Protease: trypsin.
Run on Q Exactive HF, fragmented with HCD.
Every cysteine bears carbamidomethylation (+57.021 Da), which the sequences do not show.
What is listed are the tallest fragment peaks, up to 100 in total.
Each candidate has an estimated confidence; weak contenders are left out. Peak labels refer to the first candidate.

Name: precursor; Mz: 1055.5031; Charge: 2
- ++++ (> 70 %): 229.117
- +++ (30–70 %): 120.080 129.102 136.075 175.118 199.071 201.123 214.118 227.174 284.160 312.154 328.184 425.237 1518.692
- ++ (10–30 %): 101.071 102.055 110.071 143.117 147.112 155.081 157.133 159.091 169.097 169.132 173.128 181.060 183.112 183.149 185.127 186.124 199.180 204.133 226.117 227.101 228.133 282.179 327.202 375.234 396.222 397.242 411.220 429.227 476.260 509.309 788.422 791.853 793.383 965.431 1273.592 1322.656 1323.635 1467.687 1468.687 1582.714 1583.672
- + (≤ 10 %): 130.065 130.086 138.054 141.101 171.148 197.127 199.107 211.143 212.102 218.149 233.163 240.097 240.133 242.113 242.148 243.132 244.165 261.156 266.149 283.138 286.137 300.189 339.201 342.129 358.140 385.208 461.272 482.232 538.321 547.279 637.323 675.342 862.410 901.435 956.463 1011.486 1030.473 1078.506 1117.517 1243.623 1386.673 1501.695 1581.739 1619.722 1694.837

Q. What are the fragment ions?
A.
mz,ion
175.118,y1 +R
375.234,y3 +LS
547.279,y5 +GD
793.383,y7 +VM[Oxidation]
965.431,y9 +GD
1078.506,y10 +L
791.853,y14 2+
229.117,b2 +VE
328.184,b3 +V
901.435,y9-CH4SO
1518.692,y14-CH4SO
201.123,a2
300.189,a3
286.137,int. LGD
342.129,int. PED
385.208,int. LGDV
397.242,int. VVTP
102.055,immonium E
136.075,immonium Y

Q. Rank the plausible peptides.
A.
#1 VEVVTPEDYLGDVM[Oxidation]GDLSR (probable)

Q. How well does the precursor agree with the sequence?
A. Theoretical m/z = 1055.5041, thus error = -0.9 ppm.

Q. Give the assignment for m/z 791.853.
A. mz=791.853; ion=y14 2+; description=the last 14 residues (PEDYLGDVMGDLSR), charge 2+